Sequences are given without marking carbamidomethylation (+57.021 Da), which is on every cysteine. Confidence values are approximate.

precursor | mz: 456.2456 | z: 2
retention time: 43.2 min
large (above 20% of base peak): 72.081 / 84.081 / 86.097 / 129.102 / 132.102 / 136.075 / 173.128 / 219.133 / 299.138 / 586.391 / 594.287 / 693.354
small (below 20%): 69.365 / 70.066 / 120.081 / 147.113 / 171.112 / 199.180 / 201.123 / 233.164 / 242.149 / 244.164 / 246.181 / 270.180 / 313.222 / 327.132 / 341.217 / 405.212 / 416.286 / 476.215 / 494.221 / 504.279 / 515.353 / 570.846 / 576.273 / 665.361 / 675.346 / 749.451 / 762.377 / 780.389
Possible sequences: {"KASYSGVSL": "medium, 65%"}
Measured neutral mass: 910.477 Da
Fragment ions: 72.081 (imm. V), 84.081 (imm. K-NH3), 86.097 (imm. L/I), 132.102 (y1), 136.075 (imm. Y), 201.123 (y2-H2O), 219.133 (y2), 576.273 (b6-H2O), 594.287 (b6), 665.361 (a7), 675.346 (b7-H2O), 693.354 (b7), 762.377 (b8-H2O), 780.389 (b8)

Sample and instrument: The specimen is from Homo sapiens. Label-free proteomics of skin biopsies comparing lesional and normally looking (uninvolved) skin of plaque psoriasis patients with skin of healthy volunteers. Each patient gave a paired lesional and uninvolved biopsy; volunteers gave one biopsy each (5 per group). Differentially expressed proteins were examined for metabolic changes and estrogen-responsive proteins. The sample: material: healthy skin; clinical group: healthy volunteer. Proteolysis was carried out with trypsin. The measurements used Q Exactive as the mass spectrometer and HCD for fragmentation.